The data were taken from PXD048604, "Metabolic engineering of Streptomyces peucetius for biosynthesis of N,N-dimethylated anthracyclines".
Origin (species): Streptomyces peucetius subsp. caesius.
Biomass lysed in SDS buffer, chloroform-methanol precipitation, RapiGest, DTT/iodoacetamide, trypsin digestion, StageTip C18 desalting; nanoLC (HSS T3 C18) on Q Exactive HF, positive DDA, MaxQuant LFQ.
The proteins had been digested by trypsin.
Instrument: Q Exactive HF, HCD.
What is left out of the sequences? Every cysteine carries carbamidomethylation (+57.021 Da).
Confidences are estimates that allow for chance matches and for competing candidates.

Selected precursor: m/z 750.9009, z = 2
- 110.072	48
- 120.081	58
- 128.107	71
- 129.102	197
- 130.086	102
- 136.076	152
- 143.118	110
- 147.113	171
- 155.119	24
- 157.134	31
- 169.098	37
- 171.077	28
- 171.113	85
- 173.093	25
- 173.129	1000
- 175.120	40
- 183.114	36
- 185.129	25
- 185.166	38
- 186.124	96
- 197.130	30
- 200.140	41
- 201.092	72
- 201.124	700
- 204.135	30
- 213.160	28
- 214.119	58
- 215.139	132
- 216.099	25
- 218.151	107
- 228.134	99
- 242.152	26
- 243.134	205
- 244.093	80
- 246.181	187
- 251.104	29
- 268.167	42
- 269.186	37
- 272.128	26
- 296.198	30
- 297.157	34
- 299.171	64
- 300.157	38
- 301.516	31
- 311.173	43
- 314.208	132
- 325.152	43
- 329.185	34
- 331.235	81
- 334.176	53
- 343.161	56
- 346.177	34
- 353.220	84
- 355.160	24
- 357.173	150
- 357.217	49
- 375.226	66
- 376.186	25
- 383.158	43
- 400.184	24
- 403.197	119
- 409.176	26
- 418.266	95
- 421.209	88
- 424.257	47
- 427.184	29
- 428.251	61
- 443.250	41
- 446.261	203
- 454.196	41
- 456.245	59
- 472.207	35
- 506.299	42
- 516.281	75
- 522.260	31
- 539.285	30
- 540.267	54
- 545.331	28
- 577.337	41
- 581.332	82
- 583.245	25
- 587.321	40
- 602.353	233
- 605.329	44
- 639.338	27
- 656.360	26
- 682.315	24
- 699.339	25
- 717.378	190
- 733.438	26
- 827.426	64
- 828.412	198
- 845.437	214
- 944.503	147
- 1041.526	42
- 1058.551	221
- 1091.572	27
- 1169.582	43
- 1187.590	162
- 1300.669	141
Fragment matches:
ion	m/z
y1 +K	147.113
y2 +V	246.181
y3 +E	375.226
y4 +A	446.261
y5 +V	545.331
y6 +G	602.353
y7 +D	717.378
y8 +Q	845.437
y9 +V	944.503
y10 +N	1058.551
y11 +E	1187.590
y12 +L	1300.669
b2 +TV	201.124
b3 +L	314.208
b4 +E	443.250
b6 +NV	656.360
y1-18	129.102
y1-17	130.086
y3-18	357.217
y4-18	428.251
y8-18	827.426
y8-17	828.412
y10-17	1041.526
y11-18	1169.582
b2-18	183.114
b3-18	296.198
b5-18	539.285
b5-17	540.267
b6-17	639.338
a2	173.129
int VA-28	143.118
int VA	171.113
int VL-28	185.166
int NV-28	186.124
int VQ-28	200.140
int VL	213.160
int NV	214.119
int LE-28	215.139
int EN-28	216.099
int VQ	228.134
int LE	243.134
int EN	244.093
int VAE	300.157
int ENV-18	325.152
int ENV	343.161
int VQDG	400.184
int VLEN	456.245
First choice: TVLENVQDGVAEVK (prob. 99%)
Formula: C64H109N17O24 | Precursor error: +2.7 ppm | Bonds covered: 12 of 13 | Neutral mass: 1499.787 Da | Order taken from the database: T1-V2